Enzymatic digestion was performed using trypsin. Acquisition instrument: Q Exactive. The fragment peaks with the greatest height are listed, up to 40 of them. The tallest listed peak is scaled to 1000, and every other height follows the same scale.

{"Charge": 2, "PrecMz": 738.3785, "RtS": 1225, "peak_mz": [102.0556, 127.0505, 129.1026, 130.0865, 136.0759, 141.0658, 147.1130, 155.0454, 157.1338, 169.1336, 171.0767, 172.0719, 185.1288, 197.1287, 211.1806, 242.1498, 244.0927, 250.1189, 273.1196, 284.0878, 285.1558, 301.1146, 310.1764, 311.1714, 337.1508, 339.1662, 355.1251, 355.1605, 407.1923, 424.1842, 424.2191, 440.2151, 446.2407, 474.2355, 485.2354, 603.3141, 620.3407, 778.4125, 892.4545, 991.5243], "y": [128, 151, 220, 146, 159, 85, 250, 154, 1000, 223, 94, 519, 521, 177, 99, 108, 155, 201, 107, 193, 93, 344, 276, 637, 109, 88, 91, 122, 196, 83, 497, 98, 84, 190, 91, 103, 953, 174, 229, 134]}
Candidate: ALGNEVNGTPVNYK - 99%
Modified residues: none
Molecular formula: C64H102N18O22
Calculated monoisotopic mass: 1474.7416 Da
Intensity explained: 83%
Backbone bonds with an ion: 9 of 13
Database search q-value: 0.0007
Order taken from the database: A1-L2, N4-E5, G8-T9, P10-V11
Annotated peaks:
  102.0556 imm E
  129.1026 y(1)-H2O
  130.0865 y(1)-NH3
  136.0759 imm Y
  147.1130 y(1)
  157.1338 a(2)
  169.1336 int. PV-CO
  172.0719 int. GN
  185.1288 b(2)
  197.1287 int. PV
  242.1498 b(3)
  244.0927 int. NE
  273.1196 int. NGT
  285.1558 int. LGN
  301.1146 int. GNE
  310.1764 y(2)
  311.1714 int. PVN
  339.1662 b(4)-NH3
  407.1923 y(3)-NH3
  424.2191 y(3)
  474.2355 int. PVNY
  485.2354 b(5)
  603.3141 y(5)-NH3
  620.3407 y(5)
  778.4125 y(7)
  892.4545 y(8)
  991.5243 y(9)